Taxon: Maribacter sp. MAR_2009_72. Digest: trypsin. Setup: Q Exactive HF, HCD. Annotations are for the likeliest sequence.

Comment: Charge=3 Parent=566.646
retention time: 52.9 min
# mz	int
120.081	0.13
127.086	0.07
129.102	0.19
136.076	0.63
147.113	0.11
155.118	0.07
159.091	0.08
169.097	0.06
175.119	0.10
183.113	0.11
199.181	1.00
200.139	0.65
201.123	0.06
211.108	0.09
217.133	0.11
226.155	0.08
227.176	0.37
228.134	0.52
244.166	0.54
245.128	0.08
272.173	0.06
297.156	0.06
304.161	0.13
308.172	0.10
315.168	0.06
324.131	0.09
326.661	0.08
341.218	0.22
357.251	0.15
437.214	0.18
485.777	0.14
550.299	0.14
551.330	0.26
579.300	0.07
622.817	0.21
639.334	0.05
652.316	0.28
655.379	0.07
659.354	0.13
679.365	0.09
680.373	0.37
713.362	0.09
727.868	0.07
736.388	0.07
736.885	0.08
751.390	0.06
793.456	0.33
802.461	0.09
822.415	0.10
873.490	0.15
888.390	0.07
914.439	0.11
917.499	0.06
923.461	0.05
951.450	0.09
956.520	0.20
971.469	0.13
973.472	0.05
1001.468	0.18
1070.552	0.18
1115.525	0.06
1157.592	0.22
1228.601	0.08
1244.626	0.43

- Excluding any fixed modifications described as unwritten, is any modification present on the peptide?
  None to report.

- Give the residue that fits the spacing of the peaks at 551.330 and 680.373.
  Subtraction gives 129.043, which matches the residue mass of glutamate (E) (129.043).

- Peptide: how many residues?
  15 residues long.

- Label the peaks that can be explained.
  199.181 -> a2, 200.139 -> int. LN-CO, 136.076 -> immonium Y, 244.166 -> y2, 228.134 -> int. LN, 1244.626 -> y11, 680.373 -> y6, 227.176 -> b2, 793.456 -> y7, 551.330 -> y5, 341.218 -> b3, 1157.592 -> y10, 622.817 -> y11(2+), 956.520 -> y8, 129.102 -> y1-H2O, 437.214 -> int. LEGH, 1070.552 -> y9, 357.251 -> y3, 183.113 -> int. LS-H2O, 147.113 -> y1, 308.172 -> int. GHL, 324.131 -> int. EGH, 679.365 -> y12(2+), 736.885 -> y13(2+) isotope, 226.155 -> y2-H2O, 727.868 -> y13-NH3(2+), 736.388 -> y13(2+), 579.300 -> y10(2+), 297.156 -> int. NLS-H2O, 201.123 -> int. LS, 315.168 -> int. NLS

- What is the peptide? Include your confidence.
  ILNLSSNYLEGHLPK
Estimated probability: 99%
Could also be: none close

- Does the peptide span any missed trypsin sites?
  The peptide contains none.